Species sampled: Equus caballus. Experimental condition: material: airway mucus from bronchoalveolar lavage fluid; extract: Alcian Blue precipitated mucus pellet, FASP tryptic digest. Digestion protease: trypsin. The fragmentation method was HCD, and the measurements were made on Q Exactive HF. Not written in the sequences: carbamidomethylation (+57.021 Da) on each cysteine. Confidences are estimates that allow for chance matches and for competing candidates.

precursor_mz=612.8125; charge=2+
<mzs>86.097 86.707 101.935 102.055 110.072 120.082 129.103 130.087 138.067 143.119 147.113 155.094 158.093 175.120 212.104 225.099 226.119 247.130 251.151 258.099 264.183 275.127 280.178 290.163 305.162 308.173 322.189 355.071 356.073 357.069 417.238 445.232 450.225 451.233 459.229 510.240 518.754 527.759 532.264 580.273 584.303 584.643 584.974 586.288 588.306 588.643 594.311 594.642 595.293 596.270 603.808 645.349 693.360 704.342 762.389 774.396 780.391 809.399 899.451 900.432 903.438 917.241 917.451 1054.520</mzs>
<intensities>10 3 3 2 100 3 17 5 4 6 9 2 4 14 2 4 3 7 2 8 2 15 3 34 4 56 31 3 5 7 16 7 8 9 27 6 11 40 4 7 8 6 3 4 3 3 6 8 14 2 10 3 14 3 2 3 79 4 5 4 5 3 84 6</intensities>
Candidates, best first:
- GLHHSIEEFR (confidence 99%)
Mods: none | Chemical formula: C54H81N17O16 | Precursor mass error: +4.7 ppm | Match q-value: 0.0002 | Source protein: Plectin (PLEC, A0A9L0RSR0) | Taxon: Equus caballus | Residues whose order the peaks leave open: none
Fragment ions: 86.097 (imm(L/I)); 102.055 (imm(E)); 110.072 (imm(H)); 120.082 (imm(F)); 143.119 (a2); 158.093 (y1-NH3); 175.120 (y1); 225.099 (internal-HS); 247.130 (internal-HH-CO); 251.151 (internal-LH); 275.127 (internal-HH); 280.178 (a3); 290.163 (b3-H2O); 305.162 (y2-NH3); 308.173 (b3); 322.189 (y2); 417.238 (a4); 445.232 (b4); 450.225 (y7-H2O++); 451.233 (y3); 459.229 (y7++); 518.754 (y8-H2O++); 527.759 (y8++); 532.264 (b5); 580.273 (y4); 584.303 (y9++); 603.808 (p-H2O++); 645.349 (b6); 693.360 (y5); 774.396 (b7); 780.391 (y6); 900.432 (y7-NH3); 903.438 (b8); 917.451 (y7); 1054.520 (y8)